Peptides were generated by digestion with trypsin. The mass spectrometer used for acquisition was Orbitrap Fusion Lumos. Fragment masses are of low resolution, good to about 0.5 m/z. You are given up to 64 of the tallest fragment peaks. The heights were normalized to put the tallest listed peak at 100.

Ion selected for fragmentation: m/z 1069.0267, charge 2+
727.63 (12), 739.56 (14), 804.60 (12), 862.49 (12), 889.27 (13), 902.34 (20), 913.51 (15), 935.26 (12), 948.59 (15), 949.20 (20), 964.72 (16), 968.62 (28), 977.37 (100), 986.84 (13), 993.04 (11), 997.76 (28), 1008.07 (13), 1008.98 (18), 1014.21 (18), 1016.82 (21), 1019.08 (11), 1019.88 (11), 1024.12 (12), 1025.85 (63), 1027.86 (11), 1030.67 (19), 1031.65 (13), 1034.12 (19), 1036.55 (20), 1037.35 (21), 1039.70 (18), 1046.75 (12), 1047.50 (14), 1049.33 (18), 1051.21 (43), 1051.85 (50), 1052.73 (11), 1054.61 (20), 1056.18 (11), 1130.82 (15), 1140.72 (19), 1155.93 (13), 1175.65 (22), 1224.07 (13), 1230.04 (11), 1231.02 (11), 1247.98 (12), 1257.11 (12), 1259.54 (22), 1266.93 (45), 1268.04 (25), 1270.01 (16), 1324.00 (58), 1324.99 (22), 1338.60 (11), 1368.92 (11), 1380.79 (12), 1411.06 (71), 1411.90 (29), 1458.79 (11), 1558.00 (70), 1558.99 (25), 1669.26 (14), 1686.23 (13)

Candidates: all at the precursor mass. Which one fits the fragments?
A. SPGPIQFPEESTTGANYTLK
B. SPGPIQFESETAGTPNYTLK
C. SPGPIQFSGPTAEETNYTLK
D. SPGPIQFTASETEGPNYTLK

C (SPGPIQFSGPTAEETNYTLK). A count of matched b and y ions gives 8 for A, 8 for B, 14 for C and 8 for D.

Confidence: 99%
Fragment assignments:
727.63 b_7+
739.56 y_6+
968.62 b_10+
977.37 y_18++
997.76 y_8+
1025.85 y_19++
1051.85 b_11-H2O+ or y_9-NH3+
1140.72 b_12+
1266.93 y_11+
1268.04 y_11+ 13C
1270.01 b_13+
1324.00 y_12+
1324.99 y_12+ 13C
1380.79 b_14-H2O+
1411.06 y_13+
1411.90 y_13+ 13C
1558.00 y_14+
1558.99 y_14+ 13C
1686.23 y_15+